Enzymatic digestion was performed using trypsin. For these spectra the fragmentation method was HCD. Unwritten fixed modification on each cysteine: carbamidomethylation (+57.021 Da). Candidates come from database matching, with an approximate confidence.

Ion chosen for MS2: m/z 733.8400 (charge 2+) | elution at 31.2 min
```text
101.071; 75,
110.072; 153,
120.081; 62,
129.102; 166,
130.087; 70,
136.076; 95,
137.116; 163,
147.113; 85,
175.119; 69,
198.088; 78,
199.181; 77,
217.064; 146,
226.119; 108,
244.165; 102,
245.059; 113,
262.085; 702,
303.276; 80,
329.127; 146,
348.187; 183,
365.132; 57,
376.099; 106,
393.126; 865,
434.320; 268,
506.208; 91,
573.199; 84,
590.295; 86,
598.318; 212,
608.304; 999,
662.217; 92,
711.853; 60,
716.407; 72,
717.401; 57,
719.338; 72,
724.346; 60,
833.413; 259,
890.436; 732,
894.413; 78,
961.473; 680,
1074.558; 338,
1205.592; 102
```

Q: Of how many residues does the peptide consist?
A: It has 14 residues.

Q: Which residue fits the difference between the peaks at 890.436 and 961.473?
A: The interval measures 71.037 and matches alanine (A), residue mass 71.037.

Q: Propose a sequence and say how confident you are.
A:
1. M(ox)NMLAGPQPYGGSK 0.99

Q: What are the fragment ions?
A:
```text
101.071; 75 Imm-Q,
110.072; 153 n/a,
120.081; 62 n/a,
129.102; 166 y1-18,
130.087; 70 y1-17,
136.076; 95 Imm-Y,
137.116; 163 n/a,
147.113; 85 y1,
175.119; 69 n/a,
198.088; 78 b2-64,
199.181; 77 n/a,
217.064; 146 n/a,
226.119; 108 PQ internal,
244.165; 102 n/a,
245.059; 113 b2-17,
262.085; 702 b2,
303.276; 80 n/a,
329.127; 146 b3-64,
348.187; 183 y4,
365.132; 57 a3,
376.099; 106 b3-17,
393.126; 865 b3,
434.320; 268 n/a,
506.208; 91 b4,
573.199; 84 n/a,
590.295; 86 y6-18,
598.318; 212 n/a,
608.304; 999 y6,
662.217; 92 n/a,
711.853; 60 n/a,
716.407; 72 n/a,
717.401; 57 n/a,
719.338; 72 y7-17,
724.346; 60 n/a,
833.413; 259 y8,
890.436; 732 y9,
894.413; 78 n/a,
961.473; 680 y10,
1074.558; 338 y11,
1205.592; 102 y12
```

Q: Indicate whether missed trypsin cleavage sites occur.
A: No missed cleavages.

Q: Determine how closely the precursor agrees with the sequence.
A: The computed m/z is 733.8420; the error is therefore -2.7 ppm.